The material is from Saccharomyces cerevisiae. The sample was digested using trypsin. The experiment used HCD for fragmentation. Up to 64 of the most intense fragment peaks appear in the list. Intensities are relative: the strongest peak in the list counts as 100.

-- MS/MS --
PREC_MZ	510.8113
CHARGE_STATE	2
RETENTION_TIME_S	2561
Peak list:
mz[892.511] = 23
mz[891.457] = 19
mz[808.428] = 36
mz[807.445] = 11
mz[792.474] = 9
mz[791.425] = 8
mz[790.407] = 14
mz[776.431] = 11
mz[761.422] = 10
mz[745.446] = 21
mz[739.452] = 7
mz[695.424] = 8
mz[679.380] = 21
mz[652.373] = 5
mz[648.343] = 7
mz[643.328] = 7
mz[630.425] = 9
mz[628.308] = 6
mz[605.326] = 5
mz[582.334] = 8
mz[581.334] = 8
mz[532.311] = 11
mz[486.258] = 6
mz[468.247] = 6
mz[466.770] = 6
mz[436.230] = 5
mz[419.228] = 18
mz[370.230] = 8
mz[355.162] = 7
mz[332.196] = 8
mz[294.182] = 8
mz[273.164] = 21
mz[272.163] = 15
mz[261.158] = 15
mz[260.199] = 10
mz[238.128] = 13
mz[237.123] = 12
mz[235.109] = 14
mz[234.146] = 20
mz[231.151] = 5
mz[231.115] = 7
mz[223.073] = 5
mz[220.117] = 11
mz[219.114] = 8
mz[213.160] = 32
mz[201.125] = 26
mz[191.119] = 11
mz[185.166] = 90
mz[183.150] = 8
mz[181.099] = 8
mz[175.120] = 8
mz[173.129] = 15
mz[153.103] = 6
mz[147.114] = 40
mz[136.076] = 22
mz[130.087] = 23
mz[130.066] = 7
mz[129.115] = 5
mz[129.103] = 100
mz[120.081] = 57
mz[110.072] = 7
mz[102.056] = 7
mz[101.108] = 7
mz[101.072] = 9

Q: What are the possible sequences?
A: KFN[+0.9840]GLSLIK (firm)

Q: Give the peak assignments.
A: 101.108 a1, 120.081 imm F, 129.103 y1-H2O, 130.087 y1-NH3, 147.114 y1, 260.199 y2, 630.425 y6, 648.343 b6, 745.446 y7, 761.422 b7, 892.511 y8

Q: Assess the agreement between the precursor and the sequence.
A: Theoretical m/z = 510.8080, thus error = +6.4 ppm.

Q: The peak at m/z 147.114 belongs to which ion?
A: Ion: y1. m/z: 147.114. Corresponds to the last residue (K), charge 1+.

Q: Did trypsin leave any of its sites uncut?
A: 1, namely after K1.